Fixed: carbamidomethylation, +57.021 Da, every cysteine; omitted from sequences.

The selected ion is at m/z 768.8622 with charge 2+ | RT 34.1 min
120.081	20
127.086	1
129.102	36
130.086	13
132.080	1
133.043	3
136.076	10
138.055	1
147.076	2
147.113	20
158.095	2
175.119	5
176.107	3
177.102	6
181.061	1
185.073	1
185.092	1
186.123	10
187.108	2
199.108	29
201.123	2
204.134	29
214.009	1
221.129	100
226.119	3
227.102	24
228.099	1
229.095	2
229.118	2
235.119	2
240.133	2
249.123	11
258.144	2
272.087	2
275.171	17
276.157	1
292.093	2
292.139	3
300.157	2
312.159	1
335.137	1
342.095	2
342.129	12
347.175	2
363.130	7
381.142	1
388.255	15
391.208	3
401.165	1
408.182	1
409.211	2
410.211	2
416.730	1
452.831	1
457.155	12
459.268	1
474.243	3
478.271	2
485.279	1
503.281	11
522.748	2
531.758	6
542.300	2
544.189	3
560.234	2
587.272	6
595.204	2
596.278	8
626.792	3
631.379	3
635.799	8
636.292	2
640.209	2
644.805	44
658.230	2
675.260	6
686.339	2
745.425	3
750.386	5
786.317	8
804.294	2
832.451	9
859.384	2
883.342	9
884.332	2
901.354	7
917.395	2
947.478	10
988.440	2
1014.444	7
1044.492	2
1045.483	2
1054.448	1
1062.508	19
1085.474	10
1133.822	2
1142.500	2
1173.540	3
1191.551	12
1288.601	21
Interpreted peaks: 120.081 (Imm-F), 129.102 (y1-H2O), 130.086 (y1-NH3), 147.113 (y1), 186.123 (y2-H2O), 187.108 (y2-NH3), 199.108 (internal PE-CO), 201.123 (internal DL-CO), 204.134 (y2), 221.129 (a2), 227.102 (internal PE), 229.118 (internal DL), 249.123 (b2), 258.144 (y3-NH3), 275.171 (y3), 300.157 (internal DLA), 342.129 (internal PED), 388.255 (y4), 416.730 (y8++), 457.155 (internal PEDD), 474.243 (y9++), 503.281 (y5), 522.748 (y10-H2O++), 531.758 (y10++), 544.189 (internal PEDDS), 587.272 (y11-H2O++), 596.278 (y11++), 631.379 (y6), 635.799 (y12-H2O++), 636.292 (y12-NH3++), 644.805 (y12++), 658.230 (internal PEDDSN), 745.425 (y7), 832.451 (y8), 947.478 (y9), 1044.492 (y10-H2O), 1045.483 (y10-NH3), 1062.508 (y10), 1173.540 (y11-H2O), 1191.551 (y11), 1288.601 (y12)
Likeliest peptide: TFPEDDSNKDLAGK
Certainty: near certain, 99%
Could also be: none
Mods: none
Molecular formula: C65H101N17O26
Mass error: -0.3 ppm
Bond coverage: 12 of 13
Stretches of unproven order: T1-F2

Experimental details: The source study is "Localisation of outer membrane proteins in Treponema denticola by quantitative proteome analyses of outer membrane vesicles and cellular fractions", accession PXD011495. The material is from Treponema denticola ATCC 35405. The sample: strain: ATCC 35405. Enzyme used for proteolysis: trypsin. The instrument in this experiment was Q Exactive.